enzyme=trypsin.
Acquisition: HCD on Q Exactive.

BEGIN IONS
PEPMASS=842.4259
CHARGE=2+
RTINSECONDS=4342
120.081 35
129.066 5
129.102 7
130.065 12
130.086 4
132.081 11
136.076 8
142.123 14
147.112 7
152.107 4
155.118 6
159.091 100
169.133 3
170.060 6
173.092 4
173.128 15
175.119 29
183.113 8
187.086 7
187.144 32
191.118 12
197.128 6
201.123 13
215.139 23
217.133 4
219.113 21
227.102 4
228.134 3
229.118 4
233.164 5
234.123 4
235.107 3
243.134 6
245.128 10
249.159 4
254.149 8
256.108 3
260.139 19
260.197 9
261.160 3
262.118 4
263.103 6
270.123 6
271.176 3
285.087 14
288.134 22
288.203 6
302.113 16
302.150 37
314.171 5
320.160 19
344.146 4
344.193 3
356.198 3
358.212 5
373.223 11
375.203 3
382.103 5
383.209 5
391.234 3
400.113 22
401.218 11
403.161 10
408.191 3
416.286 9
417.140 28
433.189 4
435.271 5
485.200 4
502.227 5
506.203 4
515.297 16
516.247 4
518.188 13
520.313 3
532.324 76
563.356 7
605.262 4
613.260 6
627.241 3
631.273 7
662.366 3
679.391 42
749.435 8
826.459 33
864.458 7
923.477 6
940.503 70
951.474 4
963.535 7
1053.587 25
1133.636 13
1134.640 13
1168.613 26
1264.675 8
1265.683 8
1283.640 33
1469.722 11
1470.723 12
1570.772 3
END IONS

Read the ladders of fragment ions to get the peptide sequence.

The precursor at m/z 842.4259, charge 2+, has a neutral mass of 1682.837 Da.

y-ion ladder, read starting at the C-terminus, from H2O plus a proton (19.018):
y1 175.119: +156.101 = R
y2 288.203: +113.084 = L/I
y3 435.271: +147.068 = F
y4 532.324: +97.053 = P
y5 679.391: +147.067 = F
y6 826.459: +147.068 = F
y7 940.503: +114.044 = N
y8 1053.587: +113.084 = L/I
y9 1168.613: +115.026 = D
y10 1283.640: +115.027 = D
y11 1469.722: +186.082 = W
y12 1570.772: +101.050 = T
Last y ion to MH+: 113.07 = L/I

The b series is read from the N-terminus and starts from a proton (1.007):
b2 215.139: +214.132 = a gap that may be L/I + T (this step gives no order)
b3 401.218: +186.079 = W
b4 516.247: +115.029 = D
b5 631.273: +115.026 = D

Matched to ITWDDINFFPFLR, 1682.846 Da calc. The steps do not tell L from I, so the letters chosen there are not shown by the ladders.

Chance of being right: 0.90
Peaks accounted for: 159.091 = imm. W | 532.324 = y4 | 940.503 = y7 | 679.391 = y5 | 120.081 = imm. F | 826.459 = y6 | 1283.640 = y10 | 187.144 = a2 | 175.119 = y1 | 417.140 = int. WDD | 1168.613 = y9 | 1053.587 = y8 | 215.139 = b2 | 288.134 = int. TW | 260.139 = int. TW-28 | 302.113 = int. WD | 515.297 = y4-17 | 201.123 = int. DI-28 | 518.188 = int. TWDD | 1470.723 = y11 13C | 401.218 = b3 | 1469.722 = y11 | 373.223 = a3 | 245.128 = int. FP | 403.161 = int. TWD | 631.273 = b5 | 613.260 = b5-18 | 270.123 = int. TW-18 | 923.477 = y7-17 | 197.128 = b2-18 | 288.203 = y2 | 435.271 = y3 | 383.209 = b3-18 | 358.212 = int. PFL | 233.164 = int. FL-28 | 217.133 = int. FP-28 | 262.118 = int. NF | 229.118 = int. DI | 516.247 = b4 | 234.123 = int. NF-28 | 344.146 = int. DDI | 271.176 = y2-17 | 228.134 = int. IN | 375.203 = int. INF | 662.366 = y5-17 | 261.160 = int. FL | 1570.772 = y12